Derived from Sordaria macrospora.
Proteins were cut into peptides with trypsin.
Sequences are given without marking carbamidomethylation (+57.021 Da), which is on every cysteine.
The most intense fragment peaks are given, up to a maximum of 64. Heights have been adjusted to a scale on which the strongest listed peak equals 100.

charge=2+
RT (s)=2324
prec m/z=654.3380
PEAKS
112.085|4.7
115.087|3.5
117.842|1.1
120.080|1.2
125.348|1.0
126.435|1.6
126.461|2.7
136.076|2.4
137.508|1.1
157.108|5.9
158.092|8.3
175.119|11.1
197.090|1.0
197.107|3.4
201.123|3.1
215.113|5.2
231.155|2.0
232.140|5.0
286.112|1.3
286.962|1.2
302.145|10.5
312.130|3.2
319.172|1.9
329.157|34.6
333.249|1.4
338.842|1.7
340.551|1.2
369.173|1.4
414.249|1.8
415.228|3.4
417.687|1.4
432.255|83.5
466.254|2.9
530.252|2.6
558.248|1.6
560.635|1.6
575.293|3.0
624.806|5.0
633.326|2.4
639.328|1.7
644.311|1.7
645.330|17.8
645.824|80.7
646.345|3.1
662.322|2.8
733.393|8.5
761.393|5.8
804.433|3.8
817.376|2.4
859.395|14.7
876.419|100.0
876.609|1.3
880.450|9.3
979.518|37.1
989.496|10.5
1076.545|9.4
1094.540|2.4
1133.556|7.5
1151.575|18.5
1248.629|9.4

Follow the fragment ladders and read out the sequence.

The precursor ion (m/z 654.3380, charge 2+) has a neutral mass of 1306.661 Da.

Beginning at water plus a proton (19.018), read the y ions from the C-terminus:
y1 175.119: +156.101 = R
y2 232.140: +57.021 = G
y3 319.172: +87.032 = S
y4 432.255: +113.083 = L/I
y6 646.345: +214.090 = a gap that may be D + V (this step gives no order)
y8 880.450: +234.105 = a gap that may be A + Y, or F + S, or H + P (this step gives no order)
y9 979.518: +99.068 = V
y10 1094.540: +115.022 = D
y11 1151.575: +57.035 = G
The last y ion falls 156.09 short of MH+, which corresponds to R

The b ions, taken from the N-terminus, build up from a proton (1.007):
b 329.157: +328.150 = a gap, not read here
b 575.293: +246.136 = a gap that may be F + V (this step gives no order)
b 662.322: +87.029 = S
b 761.393: +99.071 = V
b 876.419: +115.026 = D
b 989.496: +113.077 = L/I
b 1133.556: +144.060 = a gap that may be G + S (this step gives no order)
Remainder from the last b ion to MH+ minus water: 156.10 = R

Between the cleavages of b 575.293 and y 880.450, by the precursor mass: 147.07 = F

For the matched peptide, RGDVFSVDISGR, the calculated mass is 1306.663 Da. The ladders do not distinguish L from I.

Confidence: confident
Peak identities:
112.085 → immonium R-NH3
120.080 → immonium F
157.108 → y1-H2O
158.092 → y1-NH3
175.119 → y1
201.123 → int(IS)
215.113 → y2-NH3
232.140 → y2
302.145 → y3-NH3
312.130 → b3-NH3
319.172 → y3
329.157 → b3
414.249 → y4-H2O
415.228 → y4-NH3
432.255 → y4
530.252 → y5-NH3
575.293 → b5
644.311 → b6-H2O
645.330 → parent-H2O^2
645.824 → parent-NH3^2
646.345 → y6
662.322 → b6
733.393 → a7
761.393 → b7
859.395 → b8-NH3
876.419 → b8
880.450 → y8
979.518 → y9
989.496 → b9
1094.540 → y10
1133.556 → b11
1151.575 → y11